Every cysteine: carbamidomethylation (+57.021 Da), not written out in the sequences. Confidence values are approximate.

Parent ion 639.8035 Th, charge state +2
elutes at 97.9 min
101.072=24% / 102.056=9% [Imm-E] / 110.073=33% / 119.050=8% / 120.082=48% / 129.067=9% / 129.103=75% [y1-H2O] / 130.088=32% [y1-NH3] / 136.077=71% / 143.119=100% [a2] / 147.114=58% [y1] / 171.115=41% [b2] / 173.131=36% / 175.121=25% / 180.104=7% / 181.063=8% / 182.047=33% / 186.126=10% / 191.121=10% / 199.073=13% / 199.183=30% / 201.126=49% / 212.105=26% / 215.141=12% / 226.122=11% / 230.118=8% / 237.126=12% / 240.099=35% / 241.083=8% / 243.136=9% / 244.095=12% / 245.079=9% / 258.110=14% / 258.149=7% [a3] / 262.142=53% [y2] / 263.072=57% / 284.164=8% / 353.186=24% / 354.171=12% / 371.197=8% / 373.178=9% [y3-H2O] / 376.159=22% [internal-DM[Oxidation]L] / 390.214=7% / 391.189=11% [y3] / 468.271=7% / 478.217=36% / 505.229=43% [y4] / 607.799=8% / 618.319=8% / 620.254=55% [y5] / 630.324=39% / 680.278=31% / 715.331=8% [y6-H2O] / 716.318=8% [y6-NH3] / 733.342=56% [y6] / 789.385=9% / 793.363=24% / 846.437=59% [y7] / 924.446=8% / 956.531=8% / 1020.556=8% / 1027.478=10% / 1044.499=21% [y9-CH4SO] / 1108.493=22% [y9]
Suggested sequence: AVDM[Oxidation]LLDNEDK
Confidence: confident
Formula: C52H87N13O22S | Calculated monoisotopic mass: 1277.5809 Da | Precursor error: +9.0 ppm | Share of listed intensity explained: 44% | Cleavages seen: 8 of 10 | Precursor neutral mass: 1277.592 Da

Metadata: The specimen is from Homo sapiens. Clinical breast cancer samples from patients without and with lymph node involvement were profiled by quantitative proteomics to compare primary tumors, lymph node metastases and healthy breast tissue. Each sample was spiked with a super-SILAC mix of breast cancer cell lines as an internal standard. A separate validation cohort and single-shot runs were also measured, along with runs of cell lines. Digestion: trypsin. Peptides were fragmented with HCD.